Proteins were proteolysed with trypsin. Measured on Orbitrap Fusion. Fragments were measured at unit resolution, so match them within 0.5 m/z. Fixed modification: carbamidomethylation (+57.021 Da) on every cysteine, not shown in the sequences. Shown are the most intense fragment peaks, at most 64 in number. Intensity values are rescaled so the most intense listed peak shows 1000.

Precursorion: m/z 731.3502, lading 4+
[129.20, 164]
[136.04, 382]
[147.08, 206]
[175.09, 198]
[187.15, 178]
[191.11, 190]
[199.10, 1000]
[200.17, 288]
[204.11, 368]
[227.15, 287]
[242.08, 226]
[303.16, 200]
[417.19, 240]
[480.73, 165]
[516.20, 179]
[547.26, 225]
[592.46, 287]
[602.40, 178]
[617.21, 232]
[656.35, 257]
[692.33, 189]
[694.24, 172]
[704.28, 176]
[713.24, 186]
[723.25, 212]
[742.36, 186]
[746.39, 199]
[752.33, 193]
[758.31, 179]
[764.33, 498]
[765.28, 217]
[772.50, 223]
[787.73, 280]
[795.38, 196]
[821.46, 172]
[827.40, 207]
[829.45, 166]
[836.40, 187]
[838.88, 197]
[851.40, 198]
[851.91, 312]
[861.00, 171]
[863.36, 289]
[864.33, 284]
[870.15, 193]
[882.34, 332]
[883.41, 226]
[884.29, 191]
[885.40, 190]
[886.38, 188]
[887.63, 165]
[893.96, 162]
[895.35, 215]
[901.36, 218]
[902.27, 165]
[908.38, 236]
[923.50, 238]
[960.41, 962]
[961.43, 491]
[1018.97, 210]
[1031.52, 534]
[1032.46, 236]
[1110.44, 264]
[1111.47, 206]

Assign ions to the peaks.
* 136.04 = Imm-Y
* 147.08 = y1
* 199.10 = a2
* 204.11 = y2
* 227.15 = b2
* 303.16 = y3
* 547.26 = y5
* 795.38 = y7
* 851.91 = y16-H2O^2
* 861.00 = y16^2
* 882.34 = y8
* 883.41 = y8 isotope
* 1110.44 = y10
* 1111.47 = y10 isotope

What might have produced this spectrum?
LIAFYDDNHISIDGHTDISFTEDVGK (confidence 0.99)

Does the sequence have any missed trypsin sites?
None present.